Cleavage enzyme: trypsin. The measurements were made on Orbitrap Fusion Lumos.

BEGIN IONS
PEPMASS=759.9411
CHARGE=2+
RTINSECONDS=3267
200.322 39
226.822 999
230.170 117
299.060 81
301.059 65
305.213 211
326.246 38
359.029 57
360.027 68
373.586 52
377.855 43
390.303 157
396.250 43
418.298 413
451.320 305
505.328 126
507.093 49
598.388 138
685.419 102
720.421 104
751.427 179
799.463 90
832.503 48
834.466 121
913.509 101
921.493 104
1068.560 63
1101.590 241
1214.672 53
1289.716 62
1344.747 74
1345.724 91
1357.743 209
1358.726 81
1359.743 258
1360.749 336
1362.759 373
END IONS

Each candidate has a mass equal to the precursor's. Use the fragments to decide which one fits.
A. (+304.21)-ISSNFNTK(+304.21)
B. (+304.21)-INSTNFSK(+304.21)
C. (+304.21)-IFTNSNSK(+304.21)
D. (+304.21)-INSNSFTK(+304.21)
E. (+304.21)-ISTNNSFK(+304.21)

E, sequence (+304.21)-ISTNNSFK(+304.21). In terms of matched b and y ions, the counts are 5 for A, 8 for B, 4 for C, 4 for D and 12 for E.

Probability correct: 0.99
Peaks accounted for: 305.213 intact tag | 390.303 a1 | 418.298 b1 | 451.320 y1 | 505.328 b2 | 598.388 y2 | 685.419 y3 | 720.421 b4 | 751.427 parent-NH3++ | 799.463 y4 | 834.466 b5 | 913.509 y5 | 921.493 b6 | 1068.560 b7 | 1101.590 y7